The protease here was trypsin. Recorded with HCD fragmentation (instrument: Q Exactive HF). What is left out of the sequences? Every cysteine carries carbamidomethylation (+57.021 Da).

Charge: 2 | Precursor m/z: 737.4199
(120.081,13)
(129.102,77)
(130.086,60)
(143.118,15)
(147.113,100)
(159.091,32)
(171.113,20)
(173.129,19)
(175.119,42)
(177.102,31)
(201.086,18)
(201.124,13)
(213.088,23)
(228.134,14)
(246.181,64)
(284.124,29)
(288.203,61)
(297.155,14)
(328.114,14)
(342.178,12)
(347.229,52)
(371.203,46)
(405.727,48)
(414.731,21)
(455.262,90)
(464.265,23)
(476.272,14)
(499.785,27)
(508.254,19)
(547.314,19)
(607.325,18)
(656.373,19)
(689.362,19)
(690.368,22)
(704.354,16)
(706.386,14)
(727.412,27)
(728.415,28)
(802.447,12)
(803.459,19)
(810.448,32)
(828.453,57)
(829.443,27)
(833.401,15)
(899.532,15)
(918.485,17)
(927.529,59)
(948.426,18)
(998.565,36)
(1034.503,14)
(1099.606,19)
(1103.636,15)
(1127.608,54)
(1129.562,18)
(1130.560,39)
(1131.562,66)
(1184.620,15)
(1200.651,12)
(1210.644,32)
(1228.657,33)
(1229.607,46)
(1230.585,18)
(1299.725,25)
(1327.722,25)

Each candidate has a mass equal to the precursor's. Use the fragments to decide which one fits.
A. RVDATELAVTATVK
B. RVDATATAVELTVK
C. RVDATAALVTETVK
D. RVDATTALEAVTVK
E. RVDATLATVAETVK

Candidate E: RVDATLATVAETVK.

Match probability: 0.99
Peak annotations:
147.113,y1 +K
246.181,y2 +V
347.229,y3 +T
476.272,y4 +E
547.314,y5 +A
1103.636,y11
371.203,b3 +RVD
656.373,b6 +ATL
727.412,b7 +A
828.453,b8 +T
414.731,b8 2+
927.529,b9 +V
464.265,b9 2+
998.565,b10 +A
499.785,b10 2+
1127.608,b11 +E
1228.657,b12 +T
1327.722,b13 +V
129.102,y1-H2O
130.086,y1-NH3
1200.651,y12-H2O
1299.725,y13-H2O
810.448,b8-H2O
405.727,b8-H2O 2+
455.262,b9-H2O 2+
1210.644,b12-H2O
899.532,a9
1099.606,a11
728.415,p-H2O 2+
143.118,int VA-CO
171.113,int VA
173.129,int TV-CO
201.086,int AE
201.124,int TV
Probably co-isolated: VGDHVVVTSGQWDETAEDIR [z=3] - y1 175.119, y2 288.203, b5 508.254, y6 704.354, b7 706.386, y7 833.401, y8 948.426